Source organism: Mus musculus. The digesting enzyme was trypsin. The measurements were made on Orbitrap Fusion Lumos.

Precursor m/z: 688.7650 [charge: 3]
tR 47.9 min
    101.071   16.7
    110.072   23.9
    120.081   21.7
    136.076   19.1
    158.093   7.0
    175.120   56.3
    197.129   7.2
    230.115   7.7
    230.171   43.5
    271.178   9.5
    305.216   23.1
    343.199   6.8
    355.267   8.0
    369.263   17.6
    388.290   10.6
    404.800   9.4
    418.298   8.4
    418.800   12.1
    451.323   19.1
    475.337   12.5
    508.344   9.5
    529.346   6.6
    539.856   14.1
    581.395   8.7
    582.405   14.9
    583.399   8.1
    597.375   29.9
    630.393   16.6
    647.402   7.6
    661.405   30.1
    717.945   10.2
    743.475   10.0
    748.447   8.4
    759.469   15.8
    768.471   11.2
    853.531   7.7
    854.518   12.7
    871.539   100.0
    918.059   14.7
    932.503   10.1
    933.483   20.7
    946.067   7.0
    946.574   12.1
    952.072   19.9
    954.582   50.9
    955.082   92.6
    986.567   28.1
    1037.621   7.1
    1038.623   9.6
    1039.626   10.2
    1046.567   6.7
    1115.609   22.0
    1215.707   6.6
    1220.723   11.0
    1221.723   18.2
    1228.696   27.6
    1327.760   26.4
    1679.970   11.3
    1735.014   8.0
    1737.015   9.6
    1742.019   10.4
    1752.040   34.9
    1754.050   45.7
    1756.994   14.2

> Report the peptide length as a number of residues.
12 residues in total.

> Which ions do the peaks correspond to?
y1 +R	175.120
y4 +QIL	529.346
y5 +T	630.393
y6 +L	743.475
y7 +Q	871.539
y8 +D	986.567
y9 +E	1115.609
y10 +L	1228.696
y11 +V	1327.760
b1++ +(tmtpro)-K(tmtpro)	369.263
b2++ +V	418.800
b3++ +L	475.337
b4++ +E	539.856
b5++ +D	597.375
b6++ +Q	661.405
b7++ +L	717.945
b8++ +T	768.471
y1-NH3	158.093
y2-NH3	271.178
y7-H2O	853.531
y7-NH3	854.518
b8-H2O++	759.469
int. TQ	230.115
int. QLT	343.199
imm(Q)	101.071
intact tag	305.216

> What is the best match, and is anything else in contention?
(tmtpro)-K(tmtpro)VLEDQLTQILR
Conf.: high, 99%

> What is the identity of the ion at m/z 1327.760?
The m/z 1327.760 peak is y11, meaning the last 11 residues (VLEDQLTQILR), charge 1+.

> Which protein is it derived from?
HECT domain E3 ubiquitin protein ligase 4 (Hectd4, E9Q2E4), residues 3730 to 3741.

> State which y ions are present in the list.
y1, y4, y5, y6, y7, y8, y9, y10 and y11.